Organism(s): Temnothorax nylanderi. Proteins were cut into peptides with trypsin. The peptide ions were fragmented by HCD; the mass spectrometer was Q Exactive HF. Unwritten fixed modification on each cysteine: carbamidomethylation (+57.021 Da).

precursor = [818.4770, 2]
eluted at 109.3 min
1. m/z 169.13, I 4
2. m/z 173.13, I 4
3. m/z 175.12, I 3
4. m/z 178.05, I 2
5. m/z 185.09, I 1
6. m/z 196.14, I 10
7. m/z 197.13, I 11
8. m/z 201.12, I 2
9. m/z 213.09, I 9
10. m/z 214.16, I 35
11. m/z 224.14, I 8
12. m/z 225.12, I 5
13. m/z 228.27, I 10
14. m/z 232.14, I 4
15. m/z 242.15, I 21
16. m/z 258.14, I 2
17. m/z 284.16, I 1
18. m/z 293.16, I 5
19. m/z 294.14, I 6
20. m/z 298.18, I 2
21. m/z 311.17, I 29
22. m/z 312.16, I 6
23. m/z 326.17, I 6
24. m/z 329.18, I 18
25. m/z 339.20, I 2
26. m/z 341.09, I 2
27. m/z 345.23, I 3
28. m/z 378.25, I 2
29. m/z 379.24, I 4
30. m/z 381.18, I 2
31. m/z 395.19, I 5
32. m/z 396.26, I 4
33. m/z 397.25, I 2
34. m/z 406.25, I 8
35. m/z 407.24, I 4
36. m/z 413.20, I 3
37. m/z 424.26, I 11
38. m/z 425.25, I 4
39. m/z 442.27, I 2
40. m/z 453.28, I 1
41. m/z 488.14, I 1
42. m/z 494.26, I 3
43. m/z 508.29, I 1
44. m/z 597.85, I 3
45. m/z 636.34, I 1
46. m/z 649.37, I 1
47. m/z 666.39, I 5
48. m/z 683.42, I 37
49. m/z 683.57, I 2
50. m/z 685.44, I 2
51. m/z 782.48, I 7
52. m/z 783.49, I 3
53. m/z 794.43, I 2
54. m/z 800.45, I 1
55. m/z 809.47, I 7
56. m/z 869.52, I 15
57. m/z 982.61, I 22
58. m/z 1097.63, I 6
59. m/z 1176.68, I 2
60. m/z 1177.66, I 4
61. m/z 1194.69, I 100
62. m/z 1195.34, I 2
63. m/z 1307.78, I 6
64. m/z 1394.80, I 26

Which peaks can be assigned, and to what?
175.12 [y1 +R] | 232.14 [y2 +G] | 345.23 [y3 +L] | 683.42 [y6 +PLQ] | 782.48 [y7 +V] | 869.52 [y8 +S] | 982.61 [y9 +L] | 1097.63 [y10 +D] | 1194.69 [y11 +P] | 597.85 [y11(2+)] | 1307.78 [y12 +L] | 1394.80 [y13 +S] | 242.15 [b2 +QI] | 329.18 [b3 +S] | 442.27 [b4 +L] | 666.39 [y6-NH3] | 1176.68 [y11-H2O] | 1177.66 [y11-NH3] | 224.14 [b2-H2O] | 225.12 [b2-NH3] | 311.17 [b3-H2O] | 424.26 [b4-H2O] | 636.34 [b6-H2O] | 214.16 [a2] | 809.47 [p-H2O(2+)] | 169.13 [internal VP-CO] | 173.13 [internal IS-CO] | 185.09 [internal PD-CO] | 197.13 [internal VP] | 201.12 [internal IS] | 213.09 [internal PD] | 284.16 [internal SVP] | 298.18 [internal SLP] | 326.17 [internal LPD] | 339.20 [internal PLQ] | 397.25 [internal LSVP] | 413.20 [internal SLPD]

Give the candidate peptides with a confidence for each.
QISLPDLSVPLQLGR
Est. probability: 99%